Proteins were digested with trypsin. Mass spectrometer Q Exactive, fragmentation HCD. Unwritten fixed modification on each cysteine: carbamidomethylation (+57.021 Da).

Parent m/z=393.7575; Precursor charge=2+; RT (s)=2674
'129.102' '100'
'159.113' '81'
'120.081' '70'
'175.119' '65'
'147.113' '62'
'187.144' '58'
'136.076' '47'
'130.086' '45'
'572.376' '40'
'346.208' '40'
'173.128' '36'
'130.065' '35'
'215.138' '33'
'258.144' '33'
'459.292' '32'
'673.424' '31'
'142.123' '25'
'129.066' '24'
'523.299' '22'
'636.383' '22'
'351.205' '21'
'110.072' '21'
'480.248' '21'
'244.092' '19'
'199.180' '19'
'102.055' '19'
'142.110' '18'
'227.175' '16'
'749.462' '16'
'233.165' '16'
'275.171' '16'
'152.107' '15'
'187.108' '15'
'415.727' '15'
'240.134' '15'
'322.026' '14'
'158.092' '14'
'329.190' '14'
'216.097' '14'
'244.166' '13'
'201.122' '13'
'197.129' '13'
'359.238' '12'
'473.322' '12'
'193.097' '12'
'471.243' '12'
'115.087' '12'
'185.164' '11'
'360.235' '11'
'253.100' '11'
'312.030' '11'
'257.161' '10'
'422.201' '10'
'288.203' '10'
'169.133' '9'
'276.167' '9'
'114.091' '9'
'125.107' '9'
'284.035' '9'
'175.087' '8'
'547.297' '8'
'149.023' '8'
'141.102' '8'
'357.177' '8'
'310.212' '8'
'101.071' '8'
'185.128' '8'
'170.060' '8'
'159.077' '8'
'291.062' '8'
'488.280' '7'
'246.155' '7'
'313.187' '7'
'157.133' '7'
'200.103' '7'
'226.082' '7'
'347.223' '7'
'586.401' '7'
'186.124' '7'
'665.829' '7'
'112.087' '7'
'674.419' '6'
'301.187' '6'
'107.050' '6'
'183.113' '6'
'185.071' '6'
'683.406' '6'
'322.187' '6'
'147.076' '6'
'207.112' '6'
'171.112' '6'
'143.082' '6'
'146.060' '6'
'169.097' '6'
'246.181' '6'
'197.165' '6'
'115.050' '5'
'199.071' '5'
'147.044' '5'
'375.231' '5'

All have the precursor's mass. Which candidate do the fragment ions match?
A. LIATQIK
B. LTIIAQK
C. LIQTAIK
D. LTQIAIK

Option B. b and y ions matched to peaks: 3 for A, 7 for B, 3 for C and 4 for D.

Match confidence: very high
What each peak is:
101.071,immonium Q
129.102,y1-H2O
130.086,y1-NH3
147.113,y1
187.144,a2
197.129,b2-H2O
215.138,b2
257.161,y2-H2O
258.144,y2-NH3
275.171,y2
310.212,b3-H2O
313.187,internal-IAQ
346.208,y3
459.292,y4
572.376,y5
673.424,y6